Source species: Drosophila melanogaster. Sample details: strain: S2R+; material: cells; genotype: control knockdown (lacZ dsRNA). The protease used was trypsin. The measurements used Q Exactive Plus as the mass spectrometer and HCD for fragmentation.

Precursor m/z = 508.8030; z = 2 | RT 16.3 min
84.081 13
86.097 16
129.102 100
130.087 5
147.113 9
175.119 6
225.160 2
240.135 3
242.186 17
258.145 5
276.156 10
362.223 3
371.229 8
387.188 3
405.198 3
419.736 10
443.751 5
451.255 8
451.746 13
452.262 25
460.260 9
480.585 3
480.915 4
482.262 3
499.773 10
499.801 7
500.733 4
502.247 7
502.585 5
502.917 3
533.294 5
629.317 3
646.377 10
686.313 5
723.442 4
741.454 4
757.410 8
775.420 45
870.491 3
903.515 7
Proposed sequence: LKELKEEK (almost certain, 99%)
Modified residues: none | Elemental formula: C45H81N11O15 | Calculated mass: 1015.5914 Da | Mass error: +0.1 ppm | Cleavages seen: 7 of 7 | Source protein: CAAX prenyl protease (ste24a, Q7K172)
Fragment assignments:
147.113	y1
276.156	y2
405.198	y3
533.294	y4
646.377	y5
775.420	y6
903.515	y7
452.262	y7^2
242.186	b2
371.229	b3
741.454	b6
870.491	b7
129.102	y1-18
130.087	y1-17
258.145	y2-18
387.188	y3-18
757.410	y6-18
443.751	y7-17^2
225.160	b2-17
723.442	b6-18
362.223	b6-18^2
499.801	parent-18^2
84.081	imm(K-17)
86.097	imm(L/I)